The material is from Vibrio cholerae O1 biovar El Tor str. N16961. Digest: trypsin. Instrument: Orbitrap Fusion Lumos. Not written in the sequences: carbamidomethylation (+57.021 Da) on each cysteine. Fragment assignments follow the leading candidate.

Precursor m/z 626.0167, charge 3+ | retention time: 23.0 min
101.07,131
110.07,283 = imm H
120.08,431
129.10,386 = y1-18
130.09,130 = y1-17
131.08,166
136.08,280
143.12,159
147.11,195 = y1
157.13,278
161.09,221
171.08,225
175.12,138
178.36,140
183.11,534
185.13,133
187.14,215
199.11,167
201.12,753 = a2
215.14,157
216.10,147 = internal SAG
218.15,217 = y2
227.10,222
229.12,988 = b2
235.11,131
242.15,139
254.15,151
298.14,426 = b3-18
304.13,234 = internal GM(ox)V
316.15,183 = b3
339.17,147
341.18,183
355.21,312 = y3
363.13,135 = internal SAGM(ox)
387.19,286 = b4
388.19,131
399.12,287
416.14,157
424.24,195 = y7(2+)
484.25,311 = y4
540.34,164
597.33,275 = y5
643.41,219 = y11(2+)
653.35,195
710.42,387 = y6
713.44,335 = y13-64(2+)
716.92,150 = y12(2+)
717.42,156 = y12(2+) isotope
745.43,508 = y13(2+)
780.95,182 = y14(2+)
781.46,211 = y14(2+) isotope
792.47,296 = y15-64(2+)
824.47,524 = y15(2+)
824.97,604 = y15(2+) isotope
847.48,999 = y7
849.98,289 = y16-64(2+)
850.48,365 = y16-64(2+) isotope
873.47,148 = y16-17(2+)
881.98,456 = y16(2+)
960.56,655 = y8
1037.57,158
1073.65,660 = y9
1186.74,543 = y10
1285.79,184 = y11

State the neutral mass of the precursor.
Applying (m/z − 1.00728) × 3 yields 1875.028 Da.

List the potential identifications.
IDSAGM(ox)VLLIHLIEHAK
Certainty: near certain, 99%

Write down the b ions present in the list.
b2, b3 and b4.